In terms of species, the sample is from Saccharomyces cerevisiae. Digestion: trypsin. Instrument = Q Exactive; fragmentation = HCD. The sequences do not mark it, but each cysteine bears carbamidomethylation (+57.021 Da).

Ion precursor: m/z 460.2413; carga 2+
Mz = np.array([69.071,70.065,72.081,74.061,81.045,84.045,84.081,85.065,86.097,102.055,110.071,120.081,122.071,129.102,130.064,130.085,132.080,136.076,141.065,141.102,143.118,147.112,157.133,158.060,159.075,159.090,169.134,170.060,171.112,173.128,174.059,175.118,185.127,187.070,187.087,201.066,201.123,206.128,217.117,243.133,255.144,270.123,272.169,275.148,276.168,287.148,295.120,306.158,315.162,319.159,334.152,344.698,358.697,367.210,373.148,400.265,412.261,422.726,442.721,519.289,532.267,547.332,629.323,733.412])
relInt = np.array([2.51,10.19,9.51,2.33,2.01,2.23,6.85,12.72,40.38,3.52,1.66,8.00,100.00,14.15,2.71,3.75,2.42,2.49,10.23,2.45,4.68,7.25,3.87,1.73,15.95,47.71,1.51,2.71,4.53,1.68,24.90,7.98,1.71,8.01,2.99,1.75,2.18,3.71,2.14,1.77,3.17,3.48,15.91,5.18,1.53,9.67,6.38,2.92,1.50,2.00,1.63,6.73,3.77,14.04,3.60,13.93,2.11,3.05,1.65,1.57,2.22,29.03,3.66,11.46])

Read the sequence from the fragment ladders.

Taking the precursor at m/z 460.2413 with its charge of 2+, we get a neutral mass of 918.468 Da.

Take water plus a proton (19.018) as the start and read the y series from the C-terminus:
y1 175.118: +156.100 = R
y2 272.169: +97.051 = P
y3 400.265: +128.096 = K
y4 547.332: +147.067 = F
y5 733.412: +186.080 = W
MH+ - last y ion: 186.06 = perhaps W, or A + D, or E + G (order unknown)

With a proton (1.007) as the starting point, the b ladder from the N-terminus reads:
b(n) 187.070: +186.063 = perhaps W, or A + D, or E + G (order unknown)
b(n) 373.148: +186.078 = W

That gives {186.063}WFKPR; these steps do not settle the rest.

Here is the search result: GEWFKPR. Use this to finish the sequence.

186.063 Da is GE, whose residues add up to 186.064.
Its calculated mass is 918.471 Da, and the precursor gives 918.468.

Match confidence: 0.99
Interpreted peaks: P immonium = 70.065; E-H2O immonium = 84.045; K-NH3 immonium = 84.081; E immonium = 102.055; F immonium = 120.081; a(2) = 159.075; W immonium = 159.090; y(1) = 175.118; b(2) = 187.070; y(2)-NH3 = 255.144; y(2) = 272.169; y(5)-NH3++ = 358.697; y(5)++ = 367.210; b(3) = 373.148; y(3) = 400.265; y(6)-H2O++ = 422.726; y(4) = 547.332; y(5) = 733.412